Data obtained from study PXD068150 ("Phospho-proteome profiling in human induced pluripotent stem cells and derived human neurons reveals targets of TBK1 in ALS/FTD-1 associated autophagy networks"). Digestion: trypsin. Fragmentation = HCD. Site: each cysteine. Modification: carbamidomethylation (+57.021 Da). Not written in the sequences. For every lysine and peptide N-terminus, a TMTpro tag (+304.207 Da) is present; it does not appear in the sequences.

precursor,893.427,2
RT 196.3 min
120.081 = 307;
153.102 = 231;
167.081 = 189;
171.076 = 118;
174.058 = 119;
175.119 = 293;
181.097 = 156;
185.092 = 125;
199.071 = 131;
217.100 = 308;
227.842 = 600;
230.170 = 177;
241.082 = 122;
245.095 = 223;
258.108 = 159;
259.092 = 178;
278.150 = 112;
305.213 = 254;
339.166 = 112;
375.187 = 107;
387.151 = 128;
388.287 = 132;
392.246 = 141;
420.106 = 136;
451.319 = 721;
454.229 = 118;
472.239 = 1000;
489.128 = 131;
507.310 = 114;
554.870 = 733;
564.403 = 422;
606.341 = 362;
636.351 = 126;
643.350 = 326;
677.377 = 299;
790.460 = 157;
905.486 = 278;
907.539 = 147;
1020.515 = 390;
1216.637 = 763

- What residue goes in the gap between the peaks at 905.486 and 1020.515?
  For a gap of 115.029, the match is aspartate (D), with residue mass 115.027.

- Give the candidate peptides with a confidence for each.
  SVDALDDLT(+79.97)PPSTA
Posterior probability: 0.99

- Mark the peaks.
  {"intact tag": 305.213, "y4": 375.187, "b1": 392.246, "y5-H2O": 454.229, "y5": 472.239, "b3": 606.341, "b4": 677.377, "b5": 790.460, "b6": 905.486, "b7": 1020.515, "b9-H3PO4": 1216.637}

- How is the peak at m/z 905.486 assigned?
  At m/z 905.486: b6, corresponding to the first 6 residues (SVDALD), charge 1+.

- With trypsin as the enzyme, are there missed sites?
  No.